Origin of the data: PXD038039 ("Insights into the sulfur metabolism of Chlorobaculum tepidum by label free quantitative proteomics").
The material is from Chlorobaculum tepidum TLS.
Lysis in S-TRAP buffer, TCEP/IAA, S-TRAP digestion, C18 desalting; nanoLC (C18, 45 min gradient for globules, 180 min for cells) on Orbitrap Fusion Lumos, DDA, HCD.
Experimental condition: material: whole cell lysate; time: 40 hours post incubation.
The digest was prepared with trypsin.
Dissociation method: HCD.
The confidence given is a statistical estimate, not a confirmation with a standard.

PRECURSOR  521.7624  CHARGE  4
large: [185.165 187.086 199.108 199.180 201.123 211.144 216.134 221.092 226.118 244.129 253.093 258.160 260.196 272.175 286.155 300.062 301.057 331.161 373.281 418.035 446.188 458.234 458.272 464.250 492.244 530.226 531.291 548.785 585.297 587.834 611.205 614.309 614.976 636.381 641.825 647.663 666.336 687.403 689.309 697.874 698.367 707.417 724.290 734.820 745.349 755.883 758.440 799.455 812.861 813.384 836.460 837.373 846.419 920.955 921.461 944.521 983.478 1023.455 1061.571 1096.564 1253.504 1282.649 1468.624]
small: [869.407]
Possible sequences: {"SGVSKDDLWIHDENDLIK": "very high"}
PTMs: none; Formula: C91H142N24O32; Monoisotopic mass: 2083.0222 Da; Precursor error: -0.8 ppm; Intensity explained: 38%; Bonds covered: 11 of 17; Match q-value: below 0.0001; From protein: Alpha oxoglutarate ferredoxin oxidoreductase, beta subunit (CT0162, Q8KG08); Protein positions: 260-277; Residues the ladder does not order: G2-V3, K5-D6, D12-D15, I17-K18
Explained peaks:
| m/z | ion |
|---|---|
| 216.134 | a3 |
| 226.118 | b3-H2O |
| 244.129 | b3 |
| 260.196 | y2 |
| 331.161 | b4 |
| 373.281 | y3 |
| 446.188 | int SKDD |
| 492.244 | y8 2+ |
| 530.226 | int DDLW |
| 548.785 | y9 2+ |
| 585.297 | y14 3+ |
| 614.309 | y15 3+ |
| 641.825 | y10 2+ |
| 666.336 | y17 3+ |
| 689.309 | b7 |
| 698.367 | y11 2+ |
| 755.883 | y12 2+ |
| 846.419 | y7 |
| 920.955 | y15 2+ |
| 921.461 | y15 2+ iso1 |
| 983.478 | y8 |
| 1096.564 | y9 |
| 1282.649 | y10 |
Probable second peptide in the scan: GIGYLPQEASVFRK/3 at m/z 522.29, with y5 636.381, y6 707.417, y7 836.460, y9 1061.571